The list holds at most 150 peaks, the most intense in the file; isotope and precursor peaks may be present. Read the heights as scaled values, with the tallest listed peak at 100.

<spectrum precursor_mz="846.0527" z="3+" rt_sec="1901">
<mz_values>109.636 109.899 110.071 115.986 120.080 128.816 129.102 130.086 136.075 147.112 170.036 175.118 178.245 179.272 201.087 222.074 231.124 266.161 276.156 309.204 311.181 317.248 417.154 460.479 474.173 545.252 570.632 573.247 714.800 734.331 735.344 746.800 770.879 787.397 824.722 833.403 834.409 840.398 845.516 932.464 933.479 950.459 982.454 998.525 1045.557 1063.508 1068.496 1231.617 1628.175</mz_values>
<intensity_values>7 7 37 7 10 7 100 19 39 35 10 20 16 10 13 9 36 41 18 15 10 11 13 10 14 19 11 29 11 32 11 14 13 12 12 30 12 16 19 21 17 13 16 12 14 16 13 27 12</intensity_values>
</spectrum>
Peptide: KHC[Trioxidation]GVFDVSHM[Oxidation]GEIVVSGNEAEK, high, 85%
Theoretical neutral mass: 2535.1370 Da | Precursor error: -0.3 ppm | Explained intensity: 57% | Protein's organism: Prevotella intermedia | Observed mass: 2535.136 Da | Residues whose order the peaks leave open: K1-H2, F6-M11, G12-E13, S17-A21
Explained peaks: 110.071: H immonium; 120.080: F immonium; 129.102: y1-H2O; 130.086: y1-NH3; 147.112: y1; 201.087: EA internal; 266.161: b2; 276.156: y2; 417.154: b3; 474.173: b4; 545.252: a5; 573.247: b5; 734.331: y7; 824.722: p-CH4SO 3+; 833.403: y8; 834.409: y8 iso1; 932.464: y9; 950.459: y18-CH4SO 2+; 982.454: y18 2+; 1045.557: y10; 1231.617: y12

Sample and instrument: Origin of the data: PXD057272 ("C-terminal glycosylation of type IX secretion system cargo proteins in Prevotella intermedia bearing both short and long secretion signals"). In terms of species, the sample is from Prevotella intermedia ATCC 25611 = DSM 20706. Sample details: strain: ATCC 25611; medium: brain-heart infusion and tryptic soy broth with hemin, vitamin K and cysteine; time: 24 h growth. Digestion of the proteins employed trypsin. These spectra were measured on Orbitrap Fusion Lumos.